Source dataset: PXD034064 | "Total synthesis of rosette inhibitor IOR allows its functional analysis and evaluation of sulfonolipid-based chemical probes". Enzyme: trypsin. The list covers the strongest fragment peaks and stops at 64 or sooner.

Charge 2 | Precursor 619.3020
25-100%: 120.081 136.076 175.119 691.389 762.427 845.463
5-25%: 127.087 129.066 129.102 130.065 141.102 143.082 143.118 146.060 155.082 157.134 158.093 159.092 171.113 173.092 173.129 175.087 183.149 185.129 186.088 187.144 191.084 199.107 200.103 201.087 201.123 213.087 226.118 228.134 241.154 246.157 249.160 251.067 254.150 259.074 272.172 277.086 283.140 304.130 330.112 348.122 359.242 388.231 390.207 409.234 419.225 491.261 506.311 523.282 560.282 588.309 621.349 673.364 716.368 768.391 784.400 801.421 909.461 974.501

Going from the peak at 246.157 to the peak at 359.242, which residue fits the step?
Observed difference: 113.085. Matching residue: leucine or isoleucine (L/I). Residue mass: 113.084.

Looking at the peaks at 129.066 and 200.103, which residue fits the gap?
The gap comes to 71.037. The residue that fits is alanine (A), residue mass 71.037.

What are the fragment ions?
[(120.081, "immonium F"), (129.066, "b2"), (158.093, "y1-NH3"), (175.119, "y1"), (200.103, "b3"), (246.157, "y2"), (330.112, "internal AEM[+15.9949]-H2O"), (348.122, "internal AEM[+15.9949]"), (359.242, "y3"), (506.311, "y4"), (691.389, "y6"), (762.427, "y7"), (845.463, "y8-CH4SO"), (909.461, "y8"), (974.501, "y9-CH4SO")]

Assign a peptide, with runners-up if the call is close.
GAAEM[+15.9949]AANFLAR - 99%